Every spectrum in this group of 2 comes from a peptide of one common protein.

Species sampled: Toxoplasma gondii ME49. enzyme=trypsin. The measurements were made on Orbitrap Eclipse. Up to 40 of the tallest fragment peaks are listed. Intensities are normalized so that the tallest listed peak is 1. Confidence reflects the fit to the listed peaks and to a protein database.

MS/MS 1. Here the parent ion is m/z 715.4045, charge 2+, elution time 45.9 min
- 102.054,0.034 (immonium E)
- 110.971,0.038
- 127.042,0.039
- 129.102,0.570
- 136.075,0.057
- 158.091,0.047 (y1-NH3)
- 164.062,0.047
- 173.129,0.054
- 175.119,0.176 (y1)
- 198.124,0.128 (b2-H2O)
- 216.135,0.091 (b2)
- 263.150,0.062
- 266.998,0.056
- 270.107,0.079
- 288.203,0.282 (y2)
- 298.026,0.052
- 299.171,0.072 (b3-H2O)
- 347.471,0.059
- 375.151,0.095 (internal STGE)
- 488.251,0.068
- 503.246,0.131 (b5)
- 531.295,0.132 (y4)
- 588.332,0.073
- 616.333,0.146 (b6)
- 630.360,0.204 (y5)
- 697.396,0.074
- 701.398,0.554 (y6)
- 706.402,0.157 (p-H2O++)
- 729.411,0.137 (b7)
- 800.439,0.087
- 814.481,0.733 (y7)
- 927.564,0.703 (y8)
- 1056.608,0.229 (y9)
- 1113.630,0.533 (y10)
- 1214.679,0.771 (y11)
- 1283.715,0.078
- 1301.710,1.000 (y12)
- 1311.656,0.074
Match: KSTGEILAVNEIR
Est. probability: 99%

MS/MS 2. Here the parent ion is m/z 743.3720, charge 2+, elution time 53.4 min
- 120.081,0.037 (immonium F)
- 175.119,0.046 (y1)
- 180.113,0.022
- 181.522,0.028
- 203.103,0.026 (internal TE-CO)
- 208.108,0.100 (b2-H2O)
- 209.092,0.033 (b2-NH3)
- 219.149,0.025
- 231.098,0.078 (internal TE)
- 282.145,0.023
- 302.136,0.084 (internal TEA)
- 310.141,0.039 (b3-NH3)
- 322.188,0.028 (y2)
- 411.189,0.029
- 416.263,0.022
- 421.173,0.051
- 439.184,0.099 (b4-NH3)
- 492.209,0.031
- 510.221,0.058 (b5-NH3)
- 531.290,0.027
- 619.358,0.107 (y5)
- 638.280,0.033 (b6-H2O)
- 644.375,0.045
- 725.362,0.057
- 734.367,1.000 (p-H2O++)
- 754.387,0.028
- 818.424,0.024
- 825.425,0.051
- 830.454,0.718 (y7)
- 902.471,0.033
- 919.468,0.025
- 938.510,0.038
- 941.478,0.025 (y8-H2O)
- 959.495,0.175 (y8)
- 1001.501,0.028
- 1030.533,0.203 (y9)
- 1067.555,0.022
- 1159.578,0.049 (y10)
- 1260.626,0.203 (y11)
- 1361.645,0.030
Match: QPTEAEPNPSLFR
Est. probability: 99%
Probably mixed in: RLPASNDALETSANSTSQLRP [z=3] - 754.39 [b7], 825.43 [b8], 902.47 [y8], 938.51 [b9], 1067.56 [b10]

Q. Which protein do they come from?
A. 60S ribosomal protein L18a (RPL18A, A0A125YSP5).

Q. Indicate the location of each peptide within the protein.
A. QPTEAEPNPSLFR (21-33), KSTGEILAVNEIR (60-72).

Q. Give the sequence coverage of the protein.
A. They account for 26 of the protein's 183 residues (14%).